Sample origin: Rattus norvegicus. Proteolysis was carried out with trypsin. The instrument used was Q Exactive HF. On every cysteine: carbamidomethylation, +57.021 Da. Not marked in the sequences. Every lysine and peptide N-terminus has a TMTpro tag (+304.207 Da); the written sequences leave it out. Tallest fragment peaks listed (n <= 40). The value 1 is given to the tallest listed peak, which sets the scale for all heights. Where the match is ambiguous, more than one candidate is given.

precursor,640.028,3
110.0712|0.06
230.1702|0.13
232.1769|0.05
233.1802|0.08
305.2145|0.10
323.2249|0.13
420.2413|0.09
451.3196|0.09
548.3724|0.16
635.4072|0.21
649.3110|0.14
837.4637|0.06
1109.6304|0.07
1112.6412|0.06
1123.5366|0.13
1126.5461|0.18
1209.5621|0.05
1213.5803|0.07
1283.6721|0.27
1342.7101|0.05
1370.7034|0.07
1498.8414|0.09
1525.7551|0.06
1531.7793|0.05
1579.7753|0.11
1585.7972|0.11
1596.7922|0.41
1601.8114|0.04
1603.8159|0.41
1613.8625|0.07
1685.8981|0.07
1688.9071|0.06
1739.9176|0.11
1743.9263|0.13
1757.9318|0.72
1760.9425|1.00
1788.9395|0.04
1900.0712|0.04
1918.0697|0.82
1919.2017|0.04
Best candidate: DNDKSDSPK
How sure: 0.99
Formula: C63[13C]21H139N15[15N]6O28; Calculated mass: 1917.0625 Da; Share of listed intensity explained: 32%; Bond coverage: 6 of 8
Fragment assignments: 305.21 cleaved tag, 420.24 b1, 451.32 y1, 548.37 y2, 635.41 y3, 649.31 b3, 837.46 y5, 1283.67 b6, 1342.71 a7, 1370.70 b7, 1498.84 y8, 1918.07 precursor